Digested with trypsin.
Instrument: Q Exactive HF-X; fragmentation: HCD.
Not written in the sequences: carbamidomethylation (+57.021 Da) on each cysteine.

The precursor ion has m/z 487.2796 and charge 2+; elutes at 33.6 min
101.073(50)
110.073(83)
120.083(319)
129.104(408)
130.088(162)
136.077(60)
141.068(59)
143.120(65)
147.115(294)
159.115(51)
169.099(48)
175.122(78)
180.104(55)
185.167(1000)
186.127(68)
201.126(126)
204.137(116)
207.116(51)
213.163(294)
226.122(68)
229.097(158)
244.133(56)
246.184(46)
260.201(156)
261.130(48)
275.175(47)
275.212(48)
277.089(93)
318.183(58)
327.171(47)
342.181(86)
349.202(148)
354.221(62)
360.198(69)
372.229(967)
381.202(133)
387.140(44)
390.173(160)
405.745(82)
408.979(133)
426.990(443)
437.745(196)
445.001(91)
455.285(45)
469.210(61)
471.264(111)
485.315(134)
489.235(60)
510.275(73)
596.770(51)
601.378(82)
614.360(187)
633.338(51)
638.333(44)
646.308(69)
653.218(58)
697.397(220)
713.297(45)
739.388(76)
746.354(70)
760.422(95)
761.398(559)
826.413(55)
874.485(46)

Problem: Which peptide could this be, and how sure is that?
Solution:
  VIM(ox)EIPAGK, 99%

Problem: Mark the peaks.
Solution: 129.104 y1-H2O; 130.088 y1-NH3; 147.115 y1; 169.099 PA internal; 185.167 a2; 186.127 y2-H2O; 204.137 y2; 213.163 b2; 226.122 PAG internal; 261.130 IM(ox) internal; 275.175 y3; 277.089 M(ox)E internal; 349.202 y7-CH4SO++; 354.221 y4-H2O; 360.198 b3; 372.229 y4; 381.202 y7++; 390.173 IM(ox)E internal; 405.745 y8-CH4SO++; 437.745 y8++; 485.315 y5; 614.360 y6; 697.397 y7-CH4SO; 761.398 y7; 874.485 y8

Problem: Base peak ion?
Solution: For m/z 185.167, the assignment is a2: the first 2 residues (VI), charge 1+, minus CO.